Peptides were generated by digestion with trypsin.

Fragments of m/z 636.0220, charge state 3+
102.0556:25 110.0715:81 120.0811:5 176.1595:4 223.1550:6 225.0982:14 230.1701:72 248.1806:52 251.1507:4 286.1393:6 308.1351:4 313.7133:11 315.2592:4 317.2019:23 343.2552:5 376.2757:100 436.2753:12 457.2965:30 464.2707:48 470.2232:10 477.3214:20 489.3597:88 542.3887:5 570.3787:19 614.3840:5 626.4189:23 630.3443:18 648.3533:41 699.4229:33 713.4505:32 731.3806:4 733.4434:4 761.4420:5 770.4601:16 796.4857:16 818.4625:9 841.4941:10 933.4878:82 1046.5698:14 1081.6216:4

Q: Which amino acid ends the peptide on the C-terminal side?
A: The residue is lysine (K).

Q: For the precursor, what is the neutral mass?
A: From (m/z − 1.00728) × 3 we get 1905.044 Da.

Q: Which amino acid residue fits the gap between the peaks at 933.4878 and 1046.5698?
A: They sit 113.0820 apart, and that matches leucine or isoleucine (L/I) (residue mass 113.0841).

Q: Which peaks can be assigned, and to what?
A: 376.2757 (y1) | 489.3597 (y2) | 626.4189 (y3) | 313.7133 (y3 2+) | 713.4505 (y4) | 317.2019 (b1) | 464.2707 (b2) | 648.3533 (b4) | 761.4420 (b5) | 818.4625 (b6) | 933.4878 (b7) | 1046.5698 (b8) | 796.4857 (y5-CH4SO) | 1081.6216 (y8-CH4SO) | 436.2753 (a2) | 733.4434 (a5) | 630.3443 (precursor-NH3 3+) | 223.1550 (internal HL-CO) | 225.0982 (internal SH) | 251.1507 (internal HL) | 286.1393 (internal LGD) | 470.2232 (internal PSLGD) | 110.0715 (Imm-H) | 120.0811 (Imm-F) | 230.1701 (whole tag)

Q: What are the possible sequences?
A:
* [TMT6plex]-SFPSLGDLM[Oxidation]SHLK[TMT6plex]: near certain, 99%

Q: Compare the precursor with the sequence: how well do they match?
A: That is an error of +0.3 ppm, since the calculated m/z is 636.0218.

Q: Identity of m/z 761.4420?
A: For m/z 761.4420, the assignment is b5: the first 5 residues (SFPSL), charge 1+.